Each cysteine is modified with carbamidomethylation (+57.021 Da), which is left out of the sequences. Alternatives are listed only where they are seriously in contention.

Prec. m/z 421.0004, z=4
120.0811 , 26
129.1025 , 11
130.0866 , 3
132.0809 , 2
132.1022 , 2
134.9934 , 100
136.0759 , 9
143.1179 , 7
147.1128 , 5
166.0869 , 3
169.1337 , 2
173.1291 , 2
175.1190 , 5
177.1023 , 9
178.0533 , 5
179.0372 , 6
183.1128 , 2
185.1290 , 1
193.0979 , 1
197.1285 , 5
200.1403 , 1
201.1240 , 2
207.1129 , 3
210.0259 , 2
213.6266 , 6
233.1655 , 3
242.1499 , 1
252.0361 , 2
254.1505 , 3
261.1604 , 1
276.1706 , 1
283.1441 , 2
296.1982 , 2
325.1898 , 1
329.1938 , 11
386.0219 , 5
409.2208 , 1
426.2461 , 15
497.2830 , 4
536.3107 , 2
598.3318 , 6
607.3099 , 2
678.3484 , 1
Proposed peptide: AKPVVSFIAGITAPPGR
Posterior probability: 0.90
Alternatives: none in contention
Mods: none | Error: +0.1 ppm | Intensity explained: 28% | Organism: Mus musculus | Precursor neutral mass: 1679.972 Da
Annotation: 120.08 [imm F], 426.25 [y4+], 329.19 [y3+], 213.63 [y4++], 598.33 [y6+], 175.12 [y1+], 497.28 [y5+], 296.20 [int PVV], 183.11 [b2-NH3+], 200.14 [b2+], 409.22 [y4-NH3+], 242.15 [int IAG]

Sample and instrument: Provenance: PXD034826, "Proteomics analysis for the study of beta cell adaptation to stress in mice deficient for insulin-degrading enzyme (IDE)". The sample analysed here came from Mus musculus. Sample conditions: strain: NOD; material: pancreatic islets. Digest: trypsin. MS instrument: timsTOF. Fragment m/z values are singly charged equivalents where a charge could be assigned, and as recorded otherwise.